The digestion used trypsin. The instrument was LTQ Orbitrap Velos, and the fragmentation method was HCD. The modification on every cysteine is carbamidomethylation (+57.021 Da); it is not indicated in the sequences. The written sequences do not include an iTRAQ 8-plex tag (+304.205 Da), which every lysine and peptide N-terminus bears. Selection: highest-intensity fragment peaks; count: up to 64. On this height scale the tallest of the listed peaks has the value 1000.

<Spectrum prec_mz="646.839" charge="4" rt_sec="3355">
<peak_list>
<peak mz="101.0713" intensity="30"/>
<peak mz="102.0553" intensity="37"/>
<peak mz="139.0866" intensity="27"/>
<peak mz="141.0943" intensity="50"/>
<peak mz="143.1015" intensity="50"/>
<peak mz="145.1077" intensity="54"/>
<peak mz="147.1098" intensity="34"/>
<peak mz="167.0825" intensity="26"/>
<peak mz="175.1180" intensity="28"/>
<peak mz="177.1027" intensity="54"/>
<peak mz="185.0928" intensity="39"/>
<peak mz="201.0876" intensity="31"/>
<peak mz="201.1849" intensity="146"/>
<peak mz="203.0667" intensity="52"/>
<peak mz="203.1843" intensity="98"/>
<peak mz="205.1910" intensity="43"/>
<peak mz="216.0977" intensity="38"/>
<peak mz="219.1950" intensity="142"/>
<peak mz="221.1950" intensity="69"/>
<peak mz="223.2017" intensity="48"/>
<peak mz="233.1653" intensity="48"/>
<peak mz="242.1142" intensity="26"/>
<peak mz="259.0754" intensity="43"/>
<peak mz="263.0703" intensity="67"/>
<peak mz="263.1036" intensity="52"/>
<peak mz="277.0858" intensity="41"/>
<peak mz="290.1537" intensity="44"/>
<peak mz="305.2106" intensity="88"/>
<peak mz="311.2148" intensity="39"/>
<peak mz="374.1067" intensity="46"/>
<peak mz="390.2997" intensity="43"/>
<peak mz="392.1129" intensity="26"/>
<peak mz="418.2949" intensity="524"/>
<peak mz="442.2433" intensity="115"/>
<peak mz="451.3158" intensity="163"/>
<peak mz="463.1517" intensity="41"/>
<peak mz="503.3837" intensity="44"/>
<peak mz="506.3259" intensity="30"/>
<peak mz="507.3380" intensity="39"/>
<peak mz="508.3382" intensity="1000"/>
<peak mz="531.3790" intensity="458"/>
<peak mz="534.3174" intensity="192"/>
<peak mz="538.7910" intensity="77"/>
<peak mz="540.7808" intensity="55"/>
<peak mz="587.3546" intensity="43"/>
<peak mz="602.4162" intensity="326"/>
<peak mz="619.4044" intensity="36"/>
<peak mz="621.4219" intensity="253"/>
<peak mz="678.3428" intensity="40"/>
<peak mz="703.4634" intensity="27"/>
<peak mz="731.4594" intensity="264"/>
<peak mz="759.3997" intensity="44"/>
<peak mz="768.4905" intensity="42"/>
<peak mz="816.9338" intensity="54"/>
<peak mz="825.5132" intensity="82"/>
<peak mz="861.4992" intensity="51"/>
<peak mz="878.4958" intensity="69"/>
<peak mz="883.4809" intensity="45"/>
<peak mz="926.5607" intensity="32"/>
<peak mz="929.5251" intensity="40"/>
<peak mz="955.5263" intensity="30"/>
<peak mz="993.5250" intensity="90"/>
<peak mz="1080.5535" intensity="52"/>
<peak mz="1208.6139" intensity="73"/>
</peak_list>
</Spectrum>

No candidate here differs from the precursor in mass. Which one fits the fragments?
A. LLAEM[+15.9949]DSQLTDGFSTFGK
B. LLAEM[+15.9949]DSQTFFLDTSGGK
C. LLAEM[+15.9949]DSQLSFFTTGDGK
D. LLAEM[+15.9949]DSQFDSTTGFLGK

D, namely LLAEM[+15.9949]DSQFDSTTGFLGK.

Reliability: near certain, 99%
Fragment assignments: y2 508.3382, b1 418.2949, b2 531.3790, b3 602.4162, b4 731.4594, y3 621.4219, y1 451.3158, b6 993.5250, tag ion 305.2106, y5 825.5132, b8 1208.6139, b5 878.4958, internal-M[+15.9949]D 263.0703, b7 1080.5535, internal-DS 203.0667, internal-FD 263.1036, internal-EM[+15.9949]D-H2O 374.1067, a2 503.3837, internal-EM[+15.9949]-H2O 259.0754, a1 390.2997, y4 768.4905, internal-AEM[+15.9949]D 463.1517, internal-EM[+15.9949] 277.0858, b6-CH4SO 929.5251, y3 2+ 311.2148, internal-SQ 216.0977, immonium E 102.0553, y6 926.5607, internal-AE 201.0876, immonium Q 101.0713, a4 703.4634, internal-EM[+15.9949]D 392.1129